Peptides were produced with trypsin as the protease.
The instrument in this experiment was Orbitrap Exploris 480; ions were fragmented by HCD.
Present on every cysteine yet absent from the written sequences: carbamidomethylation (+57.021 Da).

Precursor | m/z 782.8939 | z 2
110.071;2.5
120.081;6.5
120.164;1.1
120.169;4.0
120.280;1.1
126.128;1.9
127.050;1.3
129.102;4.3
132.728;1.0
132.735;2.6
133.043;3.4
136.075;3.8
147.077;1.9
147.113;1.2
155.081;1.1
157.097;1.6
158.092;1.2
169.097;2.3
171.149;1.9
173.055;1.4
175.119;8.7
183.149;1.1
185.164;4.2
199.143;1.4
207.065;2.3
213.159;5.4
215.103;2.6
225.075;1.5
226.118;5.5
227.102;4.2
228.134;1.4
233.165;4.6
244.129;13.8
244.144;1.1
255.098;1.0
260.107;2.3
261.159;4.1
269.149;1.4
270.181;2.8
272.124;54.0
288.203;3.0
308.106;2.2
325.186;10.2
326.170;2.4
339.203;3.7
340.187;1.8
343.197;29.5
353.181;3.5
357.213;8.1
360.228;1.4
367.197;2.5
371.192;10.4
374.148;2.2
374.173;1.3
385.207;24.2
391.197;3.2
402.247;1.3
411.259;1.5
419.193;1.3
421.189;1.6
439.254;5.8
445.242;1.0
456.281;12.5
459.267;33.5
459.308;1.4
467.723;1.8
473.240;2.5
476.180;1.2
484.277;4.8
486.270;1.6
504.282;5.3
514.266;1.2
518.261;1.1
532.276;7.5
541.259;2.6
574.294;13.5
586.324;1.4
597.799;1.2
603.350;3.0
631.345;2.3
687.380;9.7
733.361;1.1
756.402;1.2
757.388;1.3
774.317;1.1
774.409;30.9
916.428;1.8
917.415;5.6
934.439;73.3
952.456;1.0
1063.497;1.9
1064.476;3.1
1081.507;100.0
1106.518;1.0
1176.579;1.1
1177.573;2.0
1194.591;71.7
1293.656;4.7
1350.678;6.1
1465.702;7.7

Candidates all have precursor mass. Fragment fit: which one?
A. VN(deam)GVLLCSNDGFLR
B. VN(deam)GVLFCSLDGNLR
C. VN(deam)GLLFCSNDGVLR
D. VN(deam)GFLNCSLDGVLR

B. The b and y ions that match come to 15 for A, 23 for B, 9 for C and 10 for D.

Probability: 99%
Fragment matches:
175.119  y1 +R
288.203  y2 +L
402.247  y3 +N
459.267  y4 +G
574.294  y5 +D
687.380  y6 +L
774.409  y7 +S
934.439  y8 +C
467.723  y8(2+)
1081.507  y9 +F
541.259  y9(2+)
1194.591  y10 +L
597.799  y10(2+)
1293.656  y11 +V
1350.678  y12 +G
1465.702  y13 +N(deam)
733.361  y13(2+)
215.103  b2 +VN(deam)
272.124  b3 +G
371.192  b4 +V
484.277  b5 +L
631.345  b6 +F
1106.518  b10
158.092  y1-NH3
756.402  y7-H2O
757.388  y7-NH3
916.428  y8-H2O
917.415  y8-NH3
1063.497  y9-H2O
1064.476  y9-NH3
1176.579  y10-H2O
1177.573  y10-NH3
255.098  b3-NH3
353.181  b4-H2O
244.129  a3
343.197  a4
456.281  a5
603.350  a6
129.102  int GV-CO
157.097  int GV
173.055  int N(deam)G
185.164  int VL-CO
213.159  int VL
228.134  int NL
233.165  int LF-CO
261.159  int LF
270.181  int GVL
308.106  int FC
360.228  int VLF
385.207  int N(deam)GVL
421.189  int LFC
476.180  int CSLD
120.081  F immonium
133.043  C(cam) immonium